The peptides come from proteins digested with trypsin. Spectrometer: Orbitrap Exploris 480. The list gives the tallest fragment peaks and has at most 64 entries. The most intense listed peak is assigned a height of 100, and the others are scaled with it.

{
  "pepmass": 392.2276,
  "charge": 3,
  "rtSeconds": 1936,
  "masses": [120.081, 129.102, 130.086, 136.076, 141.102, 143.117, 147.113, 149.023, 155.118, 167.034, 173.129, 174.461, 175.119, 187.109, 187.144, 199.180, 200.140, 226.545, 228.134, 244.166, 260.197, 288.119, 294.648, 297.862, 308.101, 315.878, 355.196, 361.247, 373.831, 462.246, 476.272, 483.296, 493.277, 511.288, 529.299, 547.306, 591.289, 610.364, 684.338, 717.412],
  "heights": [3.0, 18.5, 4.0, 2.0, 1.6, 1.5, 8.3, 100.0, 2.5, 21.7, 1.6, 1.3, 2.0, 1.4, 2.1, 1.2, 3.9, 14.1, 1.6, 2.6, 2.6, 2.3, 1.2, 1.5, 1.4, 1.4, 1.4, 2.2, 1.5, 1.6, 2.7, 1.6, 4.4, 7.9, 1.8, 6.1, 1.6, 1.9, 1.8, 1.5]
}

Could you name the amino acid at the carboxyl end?
Lysine, i.e. K.

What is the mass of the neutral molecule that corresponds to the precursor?
The neutral mass is 1173.661 Da, from (m/z − 1.00728) × 3.

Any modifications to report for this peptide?
No, none.

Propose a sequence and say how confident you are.
ESLKAVADTIK
Chance of being right: 0.99
Close rivals: -

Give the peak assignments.
mz,ion
147.11,y1
260.20,y2
361.25,y3
476.27,y4
547.31,y5
717.41,y7
529.30,b5
129.10,y1-H2O
130.09,y1-NH3
511.29,b5-H2O
610.36,b6-H2O

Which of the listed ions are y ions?
y1, y2, y3, y4, y5 and y7.

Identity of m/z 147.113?
That's y1 at m/z 147.113, in other words the last residue (K), charge 1+.